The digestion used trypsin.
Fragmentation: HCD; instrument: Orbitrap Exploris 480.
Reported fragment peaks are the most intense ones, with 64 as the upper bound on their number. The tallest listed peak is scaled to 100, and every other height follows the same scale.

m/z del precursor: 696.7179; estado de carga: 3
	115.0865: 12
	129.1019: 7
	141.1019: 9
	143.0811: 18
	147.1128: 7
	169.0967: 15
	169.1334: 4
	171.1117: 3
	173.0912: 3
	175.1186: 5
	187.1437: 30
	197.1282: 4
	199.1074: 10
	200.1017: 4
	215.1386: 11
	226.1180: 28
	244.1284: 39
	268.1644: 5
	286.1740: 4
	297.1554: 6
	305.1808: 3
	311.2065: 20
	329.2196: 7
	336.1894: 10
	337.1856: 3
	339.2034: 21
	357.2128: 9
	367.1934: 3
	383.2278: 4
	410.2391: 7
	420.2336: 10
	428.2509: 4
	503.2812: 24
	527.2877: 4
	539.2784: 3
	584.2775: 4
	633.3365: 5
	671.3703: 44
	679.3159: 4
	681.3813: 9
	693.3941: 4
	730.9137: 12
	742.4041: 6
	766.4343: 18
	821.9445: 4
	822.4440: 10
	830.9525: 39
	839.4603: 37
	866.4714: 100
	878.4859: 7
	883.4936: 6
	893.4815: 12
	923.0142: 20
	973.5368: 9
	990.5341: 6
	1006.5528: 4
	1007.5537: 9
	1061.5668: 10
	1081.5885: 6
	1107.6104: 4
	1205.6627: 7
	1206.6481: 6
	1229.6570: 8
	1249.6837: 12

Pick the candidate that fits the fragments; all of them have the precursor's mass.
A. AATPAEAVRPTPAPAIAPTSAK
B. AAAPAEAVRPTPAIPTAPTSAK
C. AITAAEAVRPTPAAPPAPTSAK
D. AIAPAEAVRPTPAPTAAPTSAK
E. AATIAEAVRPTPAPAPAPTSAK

Option E. The counts of b and y ions that match are 8 for A, 5 for B, 20 for C, 3 for D and 23 for E.

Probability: 0.99
Explained peaks: 115.0865 a2, 129.1019 y1-H2O, 141.1019 PA-CO internal, 143.0811 b2, 147.1128 y1, 169.0967 PA internal, 171.1117 AV internal, 173.0912 AT internal, 187.1437 TI-CO internal, 197.1282 TI-H2O internal, 199.1074 PT internal, 215.1386 TI internal, 226.1180 b3-H2O, 244.1284 b3, 268.1644 ATI-H2O internal, 286.1740 ATI internal, 305.1808 y3, 329.2196 a4, 336.1894 y7++, 337.1856 PAPA internal, 339.2034 b4-H2O, 357.2128 b4, 410.2391 b5-H2O, 420.2336 y9++, 428.2509 b5, 503.2812 y5, 539.2784 b6-H2O, 671.3703 y7, 681.3813 y14++, 730.9137 y15++, 742.4041 y8, 766.4343 y16++, 821.9445 y17-H2O++, 830.9525 y17++, 839.4603 y9, 866.4714 y18++, 883.4936 b9, 923.0142 y19++, 973.5368 y20++, 1007.5537 y11, 1081.5885 b11, 1249.6837 b13